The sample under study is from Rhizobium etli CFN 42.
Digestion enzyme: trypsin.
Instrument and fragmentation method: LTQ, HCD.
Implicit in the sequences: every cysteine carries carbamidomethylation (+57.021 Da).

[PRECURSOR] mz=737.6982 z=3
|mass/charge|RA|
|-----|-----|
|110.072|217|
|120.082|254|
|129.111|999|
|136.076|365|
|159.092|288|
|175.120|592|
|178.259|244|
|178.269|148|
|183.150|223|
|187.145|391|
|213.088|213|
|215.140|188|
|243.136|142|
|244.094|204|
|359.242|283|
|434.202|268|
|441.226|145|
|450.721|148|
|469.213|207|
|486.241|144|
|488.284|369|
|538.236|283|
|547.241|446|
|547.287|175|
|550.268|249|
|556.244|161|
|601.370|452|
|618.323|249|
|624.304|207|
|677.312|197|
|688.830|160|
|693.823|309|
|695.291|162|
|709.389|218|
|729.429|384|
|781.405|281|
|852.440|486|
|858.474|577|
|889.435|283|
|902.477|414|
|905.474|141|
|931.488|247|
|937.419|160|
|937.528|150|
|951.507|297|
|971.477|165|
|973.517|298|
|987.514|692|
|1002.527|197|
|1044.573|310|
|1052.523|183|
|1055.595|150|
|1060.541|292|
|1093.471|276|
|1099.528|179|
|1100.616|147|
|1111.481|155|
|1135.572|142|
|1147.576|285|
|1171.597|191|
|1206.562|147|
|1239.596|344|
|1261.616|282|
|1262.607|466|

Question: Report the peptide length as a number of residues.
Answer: It contains 19 residues.

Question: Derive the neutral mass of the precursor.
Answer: First m/z − 1.00728, then × 3: 2210.073 Da.

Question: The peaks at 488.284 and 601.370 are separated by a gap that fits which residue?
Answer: Spacing 113.086 -> leucine or isoleucine (L/I), residue mass 113.084.

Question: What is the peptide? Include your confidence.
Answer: N[+0.9840]GTFHHLESSIEEQLEALR (strong)

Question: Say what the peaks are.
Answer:
  110.07 imm H
  120.08 imm F
  175.12 y1
  359.24 y3
  469.21 b8++
  488.28 y4
  547.24 b10-H2O++
  556.24 b10++
  601.37 y5
  677.31 b12++
  695.29 b6
  729.43 y6
  858.47 y7
  937.42 b8
  987.51 y8
  1093.47 b10-H2O
  1111.48 b10
  1206.56 b11-H2O